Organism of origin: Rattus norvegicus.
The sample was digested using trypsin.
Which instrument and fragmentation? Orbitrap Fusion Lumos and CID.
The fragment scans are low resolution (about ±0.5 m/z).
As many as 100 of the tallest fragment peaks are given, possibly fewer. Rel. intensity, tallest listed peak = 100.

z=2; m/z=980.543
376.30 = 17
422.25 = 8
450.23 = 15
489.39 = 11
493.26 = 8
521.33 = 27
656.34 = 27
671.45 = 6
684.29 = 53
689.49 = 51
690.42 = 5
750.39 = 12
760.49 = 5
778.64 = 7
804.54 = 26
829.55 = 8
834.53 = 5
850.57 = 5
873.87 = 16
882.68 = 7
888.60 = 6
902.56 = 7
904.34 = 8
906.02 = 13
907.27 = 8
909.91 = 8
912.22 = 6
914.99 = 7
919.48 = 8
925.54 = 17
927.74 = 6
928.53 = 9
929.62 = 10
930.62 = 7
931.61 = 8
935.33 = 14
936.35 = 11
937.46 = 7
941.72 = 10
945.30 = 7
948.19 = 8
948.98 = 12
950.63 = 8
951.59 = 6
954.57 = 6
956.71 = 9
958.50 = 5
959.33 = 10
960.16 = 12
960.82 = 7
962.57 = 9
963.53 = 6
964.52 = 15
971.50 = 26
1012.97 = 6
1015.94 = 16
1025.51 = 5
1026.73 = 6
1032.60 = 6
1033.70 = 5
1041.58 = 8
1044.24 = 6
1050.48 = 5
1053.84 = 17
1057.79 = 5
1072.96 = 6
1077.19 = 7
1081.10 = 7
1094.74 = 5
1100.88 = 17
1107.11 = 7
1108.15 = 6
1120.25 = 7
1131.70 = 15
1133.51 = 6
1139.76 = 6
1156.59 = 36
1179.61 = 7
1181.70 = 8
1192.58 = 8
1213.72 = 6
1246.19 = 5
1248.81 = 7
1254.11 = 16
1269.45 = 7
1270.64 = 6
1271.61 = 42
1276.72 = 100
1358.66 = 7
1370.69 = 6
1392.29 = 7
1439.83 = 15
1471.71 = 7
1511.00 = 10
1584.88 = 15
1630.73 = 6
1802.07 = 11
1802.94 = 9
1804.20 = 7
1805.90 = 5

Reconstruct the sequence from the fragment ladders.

Precursor m/z 980.543 at 2+ works out to 1959.071 Da neutral mass.

y series, C-terminal residue first, counted from water plus a proton (19.018):
y1 376.30: +357.28 = K(+229.16)
y2 489.39: +113.09 = L/I
y4 689.49: +200.10 = a mass that would fit A + E, or L/I + S, or T + V
y5 804.54: +115.05 = D
y6 919.48: +114.94 = D
y7 1032.60: +113.12 = L/I
y8 1179.61: +147.01 = F
y9 1276.72: +97.11 = P
y10 1439.83: +163.11 = Y
y11 1511.00: +71.17 = A
Beyond the last y ion, up to the whole peptide (MH+): 449.08 = a mass that would fit G + Y, after taking off the terminal +229.16

b ions: N-terminus first, starting mass one proton (1.007):
b2 450.23: +449.22 = a mass that would fit G + Y, after taking off the terminal +229.16
b3 521.33: +71.10 = A
b4 684.29: +162.96 = Y
b6 928.53: +244.24 = a mass that would fit D + E, or F + P, or L/I + M, or M(+15.99) + P
b7 1041.58: +113.05 = L/I
b8 1156.59: +115.01 = D
b9 1271.61: +115.02 = D
b10 1358.66: +87.05 = S
b11 1471.71: +113.05 = L/I
b12 1584.88: +113.17 = L/I
From the final b ion to the whole peptide (MH+ minus water): 357.19 = K(+229.16)

Reading, N- to C-terminus: [449.22]AYPFLDDSLLK[TMT6plex] (unresolved stretches are given as masses). L = Leu or Ile.

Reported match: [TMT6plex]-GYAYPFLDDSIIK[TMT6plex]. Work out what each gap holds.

449.22 = [TMT6plex]-GY (calculated 449.248)
Peptide mass: 1959.076 Da (calculated).

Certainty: 0.99
What each peak is: y1 (376.30), y2 (489.39), y4 (689.49), y5 (804.54), y6 (919.48), y7 (1032.60), y8 (1179.61), y9 (1276.72), y10 (1439.83), y11 (1511.00), b2 (450.23), b3 (521.33), b4 (684.29), b6 (928.53), b7 (1041.58), b8 (1156.59), b9 (1271.61), b10 (1358.66), b11 (1471.71), b12 (1584.88), y4-H2O (671.45), y6-NH3 (902.56), a2 (422.25), a3 (493.26), a4 (656.34), prec-H2O^2 (971.50), y4 13C (690.42)